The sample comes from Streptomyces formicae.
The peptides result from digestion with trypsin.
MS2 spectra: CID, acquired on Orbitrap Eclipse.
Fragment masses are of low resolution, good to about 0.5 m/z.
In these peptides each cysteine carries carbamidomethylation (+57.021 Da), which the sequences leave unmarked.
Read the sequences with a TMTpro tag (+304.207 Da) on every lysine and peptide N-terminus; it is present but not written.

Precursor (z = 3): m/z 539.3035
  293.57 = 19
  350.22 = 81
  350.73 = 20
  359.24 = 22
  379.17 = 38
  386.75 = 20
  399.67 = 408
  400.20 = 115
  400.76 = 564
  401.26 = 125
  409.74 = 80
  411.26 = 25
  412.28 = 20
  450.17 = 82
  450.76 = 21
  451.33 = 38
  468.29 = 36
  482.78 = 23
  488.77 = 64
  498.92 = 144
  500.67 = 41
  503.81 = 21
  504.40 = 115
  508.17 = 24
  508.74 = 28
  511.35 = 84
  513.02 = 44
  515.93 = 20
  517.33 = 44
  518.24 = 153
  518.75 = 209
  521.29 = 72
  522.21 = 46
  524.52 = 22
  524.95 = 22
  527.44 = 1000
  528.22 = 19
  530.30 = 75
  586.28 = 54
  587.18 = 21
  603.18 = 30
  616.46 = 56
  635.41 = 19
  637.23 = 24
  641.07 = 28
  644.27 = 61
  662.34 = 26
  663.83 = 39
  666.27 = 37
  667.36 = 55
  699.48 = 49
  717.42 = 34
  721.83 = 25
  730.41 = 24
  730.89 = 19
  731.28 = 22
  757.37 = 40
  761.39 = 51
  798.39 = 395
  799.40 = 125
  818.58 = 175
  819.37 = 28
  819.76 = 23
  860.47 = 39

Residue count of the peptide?
Length: 13 residues.

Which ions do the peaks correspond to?
y6 586.28
y8 798.39
y8(2+) 399.67
y9(2+) 450.17
b2 517.33
b3 616.46
b4 717.42
b5 818.58
b5(2+) 409.74
b4-H2O 699.48
y6 isotope 587.18
y8 isotope 799.40

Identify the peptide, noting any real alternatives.
LVVTTPDPGDAAR, 99%

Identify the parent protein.
Methionine ABC transporter ATP-binding protein (KY5_4730, A0A291QDV1), residues 255 to 267.